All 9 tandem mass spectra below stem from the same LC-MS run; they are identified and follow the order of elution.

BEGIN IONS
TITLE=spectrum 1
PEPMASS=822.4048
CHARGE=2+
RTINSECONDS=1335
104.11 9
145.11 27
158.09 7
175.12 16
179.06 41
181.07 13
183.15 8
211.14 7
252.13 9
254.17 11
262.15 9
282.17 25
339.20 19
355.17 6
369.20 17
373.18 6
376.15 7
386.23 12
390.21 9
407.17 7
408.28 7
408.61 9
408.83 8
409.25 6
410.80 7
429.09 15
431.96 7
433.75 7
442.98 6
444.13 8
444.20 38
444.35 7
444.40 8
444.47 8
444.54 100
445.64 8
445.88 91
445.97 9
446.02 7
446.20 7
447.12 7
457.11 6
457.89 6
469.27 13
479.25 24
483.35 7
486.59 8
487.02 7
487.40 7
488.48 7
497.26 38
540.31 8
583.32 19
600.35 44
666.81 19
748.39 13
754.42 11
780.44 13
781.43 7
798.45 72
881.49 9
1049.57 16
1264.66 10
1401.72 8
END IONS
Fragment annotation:
175.12,y1
262.15,y2
390.21,y3
600.35,y5
798.45,y7
282.17,b1
369.20,b2
497.26,b3
158.09,y1-NH3
373.18,y3-NH3
583.32,y5-NH3
780.44,y7-H2O
781.43,y7-NH3
881.49,y8-H3PO4
1049.57,y10-H3PO4
1264.66,y12-H3PO4
479.25,b3-H2O
748.39,b6-H3PO4
254.17,a1
469.27,a3
339.20,int(PLQ)
145.11,whole tag
What it could be:
1. (+144.10)-HSQPAT(+79.97)PTPLQSR: 98%

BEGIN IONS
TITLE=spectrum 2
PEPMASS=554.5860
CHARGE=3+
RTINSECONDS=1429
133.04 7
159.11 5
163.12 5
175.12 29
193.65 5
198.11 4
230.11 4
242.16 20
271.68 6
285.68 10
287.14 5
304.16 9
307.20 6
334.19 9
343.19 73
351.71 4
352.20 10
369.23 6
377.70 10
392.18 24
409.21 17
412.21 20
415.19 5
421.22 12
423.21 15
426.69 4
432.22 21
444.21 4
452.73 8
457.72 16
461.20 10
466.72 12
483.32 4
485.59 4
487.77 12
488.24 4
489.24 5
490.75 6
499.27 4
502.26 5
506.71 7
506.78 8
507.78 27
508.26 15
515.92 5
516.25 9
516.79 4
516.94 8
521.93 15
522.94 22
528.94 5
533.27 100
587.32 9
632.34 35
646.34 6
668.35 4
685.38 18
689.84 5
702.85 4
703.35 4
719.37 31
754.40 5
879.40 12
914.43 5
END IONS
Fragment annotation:
175.12,y1
304.16,y2
432.22,y3
533.27,y4
632.34,y5
719.37,y6
879.40,y7
392.18,b5²⁺
287.14,y2-NH3
415.19,y3-NH3
483.32,b3-H3PO4
242.16,b3-H3PO4²⁺
285.68,b4-H3PO4²⁺
685.38,b5-H3PO4
343.19,b5-H3PO4²⁺
423.21,b6-H3PO4²⁺
466.72,b7-H3PO4²⁺
506.71,b7-H2O²⁺
521.93,prec-H3PO4³⁺
230.11,int(TQ)
133.04,C(cam) immonium
What it could be:
1. (+144.10)-RLS(+79.97)SDC(+57.02)SVTQER: 90%
2. (+144.10)-RLSS(+79.97)DC(+57.02)SVTQER: 10%

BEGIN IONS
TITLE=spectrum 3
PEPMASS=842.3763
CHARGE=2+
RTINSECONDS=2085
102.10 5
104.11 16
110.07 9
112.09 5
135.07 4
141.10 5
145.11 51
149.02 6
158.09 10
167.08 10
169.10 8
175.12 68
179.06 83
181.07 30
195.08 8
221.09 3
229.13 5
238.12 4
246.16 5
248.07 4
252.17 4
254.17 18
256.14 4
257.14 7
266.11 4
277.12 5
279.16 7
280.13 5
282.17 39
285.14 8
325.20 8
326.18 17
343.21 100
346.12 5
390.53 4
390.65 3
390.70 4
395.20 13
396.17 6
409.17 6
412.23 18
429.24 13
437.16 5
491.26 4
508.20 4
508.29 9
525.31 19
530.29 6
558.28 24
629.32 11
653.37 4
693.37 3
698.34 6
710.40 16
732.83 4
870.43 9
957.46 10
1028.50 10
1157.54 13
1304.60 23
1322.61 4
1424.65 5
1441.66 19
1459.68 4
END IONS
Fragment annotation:
175.12,y1
246.16,y2
343.21,y3
282.17,b1
429.24,b2
558.28,b3
629.32,b4
158.09,y1-NH3
229.13,y2-NH3
325.20,y3-H2O
326.18,y3-NH3
412.23,y4-H3PO4
525.31,y5-H3PO4
653.37,y6-H3PO4
710.40,y7-H3PO4
870.43,y8-H3PO4
957.46,y9-H3PO4
1028.50,y10-H3PO4
1304.60,y12-H3PO4
698.34,b5-H2O
254.17,a1
530.29,a3
141.10,int(PA-CO)
169.10,int(PA)
248.07,int(SC(+57.02))
277.12,int(FE)
346.12,int(C(+57.02)GQ)
110.07,H immonium
112.09,R-NH3 immonium
145.11,whole tag
What it could be:
1. (+144.10)-HFEASC(+57.02)GQLS(+79.97)PAR: 99%

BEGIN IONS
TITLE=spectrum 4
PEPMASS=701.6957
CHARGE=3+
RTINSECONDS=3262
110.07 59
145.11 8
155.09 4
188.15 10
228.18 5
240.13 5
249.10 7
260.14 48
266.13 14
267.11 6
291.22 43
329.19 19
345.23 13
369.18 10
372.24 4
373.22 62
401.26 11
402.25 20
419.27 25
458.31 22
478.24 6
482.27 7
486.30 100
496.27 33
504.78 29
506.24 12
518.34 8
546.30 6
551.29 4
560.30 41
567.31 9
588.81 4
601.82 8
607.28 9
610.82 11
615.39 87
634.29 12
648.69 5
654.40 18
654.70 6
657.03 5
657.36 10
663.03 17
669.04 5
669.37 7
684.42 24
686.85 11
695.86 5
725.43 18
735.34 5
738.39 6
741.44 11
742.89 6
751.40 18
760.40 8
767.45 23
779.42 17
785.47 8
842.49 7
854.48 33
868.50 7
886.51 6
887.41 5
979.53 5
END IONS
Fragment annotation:
291.22,y1
419.27,y2
518.34,y3
615.39,y4
260.14,b1
373.22,b2
486.30,b3
654.40,b5
725.43,b6
854.48,b7
496.27,b8²⁺
560.30,b9²⁺
610.82,b10²⁺
401.26,y2-H2O
402.25,y2-NH3
684.42,y5-H3PO4
785.47,y6-H3PO4
886.51,y7-H3PO4
760.40,y13-H3PO4²⁺
551.29,b9-H2O²⁺
601.82,b10-H2O²⁺
695.86,b12-H3PO4²⁺
345.23,a2
458.31,a3
669.04,prec-H3PO4³⁺
240.13,int(PAA)
249.10,int(EH-H2O)
266.13,int(HQ)
267.11,int(EH)
369.18,int(PAAE)
506.24,int(PAAEH)
634.29,int(PAAEHQ)
110.07,H immonium
145.11,whole tag
669.37,prec-H3PO4³⁺ isotope
What it could be:
1. (+144.10)-DILPAAEHQTTS(+79.97)PVQK(+144.10): 95%

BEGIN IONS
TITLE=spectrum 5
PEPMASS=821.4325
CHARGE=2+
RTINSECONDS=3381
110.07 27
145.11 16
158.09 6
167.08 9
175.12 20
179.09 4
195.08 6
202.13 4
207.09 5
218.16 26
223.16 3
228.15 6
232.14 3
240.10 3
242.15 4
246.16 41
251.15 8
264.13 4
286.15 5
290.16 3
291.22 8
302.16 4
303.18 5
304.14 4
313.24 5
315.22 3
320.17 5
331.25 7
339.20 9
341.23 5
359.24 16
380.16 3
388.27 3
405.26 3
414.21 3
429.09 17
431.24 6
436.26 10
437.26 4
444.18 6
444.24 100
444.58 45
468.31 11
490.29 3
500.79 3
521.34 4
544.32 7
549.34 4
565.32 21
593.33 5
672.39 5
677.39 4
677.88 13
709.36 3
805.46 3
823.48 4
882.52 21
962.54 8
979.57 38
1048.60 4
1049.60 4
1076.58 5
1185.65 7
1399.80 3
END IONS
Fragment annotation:
175.12,y1
303.18,y2
431.24,y3
544.32,y4
672.39,y5
882.52,y7
979.57,y8
490.29,y8²⁺
246.16,b1
359.24,b2
158.09,y1-NH3
286.15,y2-NH3
414.21,y3-NH3
962.54,y8-NH3
1048.60,y9-H3PO4
1185.65,y10-H3PO4
593.33,y10-H3PO4²⁺
341.23,b2-H2O
565.32,b4-H3PO4
500.79,b8-H3PO4²⁺
218.16,a1
331.25,a2
468.31,a3
223.16,int(LH-CO)
242.15,int(LQ)
251.15,int(LH)
339.20,int(PLQ)
436.26,int(PPLQ)
549.34,int(PPLQL)
677.39,int(PPLQLQ)
110.07,H immonium
145.11,whole tag
437.26,int(PPLQ) isotope
1049.60,y9-H3PO4 isotope
What it could be:
1. (+144.10)-TLHS(+79.97)PPLQLQQR: 99%

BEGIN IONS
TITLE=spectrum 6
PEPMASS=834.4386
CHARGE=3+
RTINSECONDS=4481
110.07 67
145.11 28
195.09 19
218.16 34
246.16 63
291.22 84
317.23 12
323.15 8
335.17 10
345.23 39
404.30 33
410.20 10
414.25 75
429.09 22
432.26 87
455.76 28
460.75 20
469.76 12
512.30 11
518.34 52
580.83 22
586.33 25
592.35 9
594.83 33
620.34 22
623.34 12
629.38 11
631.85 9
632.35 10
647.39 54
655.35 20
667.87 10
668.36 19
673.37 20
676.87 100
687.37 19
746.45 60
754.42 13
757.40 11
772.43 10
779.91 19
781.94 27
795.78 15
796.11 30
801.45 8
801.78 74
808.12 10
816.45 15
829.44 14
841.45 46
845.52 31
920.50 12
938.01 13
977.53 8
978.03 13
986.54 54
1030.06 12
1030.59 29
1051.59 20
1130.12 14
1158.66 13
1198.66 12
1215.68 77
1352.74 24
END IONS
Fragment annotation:
291.22,y1
404.30,y2
518.34,y3
647.39,y4
746.45,y5
845.52,y6
1158.66,y9
1215.68,y10
1352.74,y11
676.87,y11²⁺
781.94,y13²⁺
246.16,b1
345.23,b2
432.26,b3
586.33,b5
673.37,b6
772.43,b7
629.38,y4-H2O
1198.66,y10-NH3
667.87,y11-H2O²⁺
668.36,y11-NH3²⁺
816.45,y14-H3PO4²⁺
938.01,y17-H3PO4²⁺
986.54,y18-H3PO4²⁺
1030.06,y19-H3PO4²⁺
414.25,b3-H2O
655.35,b6-H2O
754.42,b7-H2O
841.45,b8-H3PO4
1051.59,b10-H3PO4
594.83,b11-H3PO4²⁺
623.34,b12-H3PO4²⁺
687.37,b13-H3PO4²⁺
779.91,b15-H3PO4²⁺
829.44,b16-H3PO4²⁺
218.16,a1
317.23,a2
801.78,prec-H3PO4³⁺
195.09,int(HG)
323.15,int(HGQ)
110.07,H immonium
145.11,whole tag
What it could be:
1. (+144.10)-TVSPGSVS(+79.97)PIHGQGQVVENLK(+144.10): 99%

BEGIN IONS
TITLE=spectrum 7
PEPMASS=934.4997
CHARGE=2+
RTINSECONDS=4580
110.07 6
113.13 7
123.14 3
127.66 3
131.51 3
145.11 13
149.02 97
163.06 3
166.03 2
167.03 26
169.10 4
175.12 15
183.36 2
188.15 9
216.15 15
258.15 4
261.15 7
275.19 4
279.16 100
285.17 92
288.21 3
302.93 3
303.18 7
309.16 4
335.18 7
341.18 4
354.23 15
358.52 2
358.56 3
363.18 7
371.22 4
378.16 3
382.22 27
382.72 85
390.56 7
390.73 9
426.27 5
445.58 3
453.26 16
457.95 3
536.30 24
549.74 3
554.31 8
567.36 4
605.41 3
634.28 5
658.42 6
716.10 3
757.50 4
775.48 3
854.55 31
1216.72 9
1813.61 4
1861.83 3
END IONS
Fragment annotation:
175.12,y1
658.42,y6
757.50,y7
854.55,y8
1216.72,y12
216.15,b1
285.17,b2-H3PO4
382.22,b3-H3PO4
453.26,b4-H3PO4
554.31,b5-H3PO4
634.28,b5-H2O
188.15,a1
258.15,int(SGL)
341.18,int(ATPA)
363.18,int(PAGH)
567.36,int(PVSGLL)
110.07,H immonium
145.11,whole tag
What it could be:
1. (+144.10)-AS(+79.97)PATPAGHPVSGLLLR: 98%

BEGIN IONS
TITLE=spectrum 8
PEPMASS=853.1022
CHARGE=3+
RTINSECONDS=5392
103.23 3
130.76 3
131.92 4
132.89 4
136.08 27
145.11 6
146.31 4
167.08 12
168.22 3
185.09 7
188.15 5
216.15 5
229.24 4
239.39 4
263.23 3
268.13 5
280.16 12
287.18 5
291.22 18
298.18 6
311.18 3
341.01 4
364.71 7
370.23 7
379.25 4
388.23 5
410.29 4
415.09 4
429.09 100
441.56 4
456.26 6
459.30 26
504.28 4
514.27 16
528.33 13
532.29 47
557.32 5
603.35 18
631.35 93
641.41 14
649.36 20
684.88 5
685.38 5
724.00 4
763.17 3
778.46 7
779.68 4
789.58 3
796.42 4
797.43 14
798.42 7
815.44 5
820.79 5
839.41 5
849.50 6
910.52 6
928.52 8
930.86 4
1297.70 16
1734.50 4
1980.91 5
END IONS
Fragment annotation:
291.22,y1
459.30,y3
216.15,b1
287.18,b2
388.23,b3
532.29,b5
631.35,b6
815.44,b8
928.52,b9
528.33,y4-H3PO4
641.41,y5-H3PO4
778.46,y6-H3PO4
849.50,y7-H3PO4
1297.70,y11-H3PO4
649.36,y11-H3PO4²⁺
684.88,y12-H3PO4²⁺
370.23,b3-H2O
514.27,b5-H2O
797.43,b8-H2O
910.52,b9-H2O
188.15,a1
603.35,a6
167.08,int(PS-H2O)
185.09,int(PS)
280.16,int(PSI-H2O)
298.18,int(PSI)
136.08,Y immonium
145.11,whole tag
685.38,y12-H3PO4²⁺ isotope
What it could be:
1. (+144.10)-AATSGVPSIYAPSTYAHLS(+79.97)PAK(+144.10): 99%

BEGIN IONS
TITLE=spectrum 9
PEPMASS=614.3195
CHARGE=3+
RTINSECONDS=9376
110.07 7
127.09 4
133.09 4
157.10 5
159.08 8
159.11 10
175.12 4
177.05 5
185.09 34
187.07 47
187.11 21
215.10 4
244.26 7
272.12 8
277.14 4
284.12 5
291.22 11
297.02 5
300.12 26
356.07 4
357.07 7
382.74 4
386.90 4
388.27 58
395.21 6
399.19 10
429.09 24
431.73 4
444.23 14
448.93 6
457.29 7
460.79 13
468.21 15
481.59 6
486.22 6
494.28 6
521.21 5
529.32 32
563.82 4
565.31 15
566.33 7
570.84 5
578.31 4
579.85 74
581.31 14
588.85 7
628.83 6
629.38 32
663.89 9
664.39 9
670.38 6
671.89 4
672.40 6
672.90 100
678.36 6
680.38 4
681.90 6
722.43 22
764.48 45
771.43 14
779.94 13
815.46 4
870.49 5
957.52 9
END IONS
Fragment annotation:
291.22,y1
388.27,y2
431.73,y6²⁺
578.31,y8²⁺
628.83,y9²⁺
678.36,y10²⁺
185.09,b2
300.12,b3
399.19,b4
486.22,b5
457.29,y3-H3PO4
764.48,y6-H3PO4
382.74,y6-H3PO4²⁺
460.79,y7-H3PO4²⁺
529.32,y8-H3PO4²⁺
579.85,y9-H3PO4²⁺
629.38,y10-H3PO4²⁺
672.90,y11-H3PO4²⁺
722.43,y12-H3PO4²⁺
779.94,y13-H3PO4²⁺
815.46,y14-H3PO4²⁺
468.21,b5-H2O
157.10,a2
272.12,a3
159.08,int(AD-CO)
159.11,int(VS-CO)
187.07,int(AD)
187.11,int(VS)
215.10,int(DV)
395.21,int(THR)
494.28,int(VTHR)
110.07,H immonium
What it could be:
1. (+42.01)-AADVSVTHRPPLS(+79.97)PK(+144.10): 99%

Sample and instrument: The sample analysed here came from Homo sapiens. Quantitative phosphoproteomics comparing a metastatic clone of the colorectal cancer cell line HCT116 with its non-metastatic parent clone. Conditions of this sample: strain: HCT116; material: cells; extract: IMAC phosphopeptide enrichment; itraq mix: metastatic clone (116, 117) and non-metastatic parent clone (114, 115). Enzyme: trypsin. These spectra were measured on LTQ Orbitrap Velos.